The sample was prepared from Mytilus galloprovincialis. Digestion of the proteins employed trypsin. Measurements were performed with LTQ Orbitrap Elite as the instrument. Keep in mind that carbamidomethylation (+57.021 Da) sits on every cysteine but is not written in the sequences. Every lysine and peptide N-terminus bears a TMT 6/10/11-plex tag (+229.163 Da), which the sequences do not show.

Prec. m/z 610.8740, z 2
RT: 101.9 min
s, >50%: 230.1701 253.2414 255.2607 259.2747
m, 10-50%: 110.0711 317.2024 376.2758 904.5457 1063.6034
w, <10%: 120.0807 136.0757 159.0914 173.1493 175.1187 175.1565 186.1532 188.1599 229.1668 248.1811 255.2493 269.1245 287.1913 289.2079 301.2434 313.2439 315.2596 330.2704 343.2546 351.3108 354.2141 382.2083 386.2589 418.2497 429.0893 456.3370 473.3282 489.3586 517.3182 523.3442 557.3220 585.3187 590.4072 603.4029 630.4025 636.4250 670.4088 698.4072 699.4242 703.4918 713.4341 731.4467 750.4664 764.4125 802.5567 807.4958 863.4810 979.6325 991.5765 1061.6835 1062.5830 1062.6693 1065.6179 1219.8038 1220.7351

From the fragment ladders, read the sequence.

At charge 2+, a precursor m/z of 610.8740 gives a neutral mass of 1219.733 Da.

y series | from C-terminus | start H2O + H+ (19.018):
y1 376.2758: +357.2580 = K(+229.16)
y2 523.3442: +147.0684 = F
y3 636.4250: +113.0808 = L/I
y4 750.4664: +114.0414 = N
y5 807.4958: +57.0294 = G
y6 904.5457: +97.0499 = P
What remains between the final y ion and the whole peptide (MH+)? 316.20 = S with the terminal +229.16

With a proton (1.007) as the starting point, the b ladder from the N-terminus reads:
b1 317.2024: +316.1951 = S with the terminal +229.16
b(n) 585.3187: +268.1163 = tentatively H + M, order unknown
b(n) 698.4072: +113.0885 = L/I
The last b ion falls 504.32 short of MH+ minus water, which corresponds to tentatively F + K(+229.16), order unknown

The matched peptide is SPGNIFK, calculated mass 1219.733 Da. These steps cannot tell L from I.

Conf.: 0.99
Fragment annotation:
m/z 230.1701: intact tag
m/z 904.5457: y6+
m/z 376.2758: y1+
m/z 317.2024: b1+
m/z 523.3442: y2+
m/z 289.2079: a1+
m/z 1220.7351: parent+
m/z 585.3187: b4+
m/z 120.0807: immonium F
m/z 698.4072: b5+
m/z 670.4088: a5+
m/z 807.4958: y5+
m/z 636.4250: y3+
m/z 386.2589: a2+
m/z 750.4664: y4+
m/z 557.3220: a4+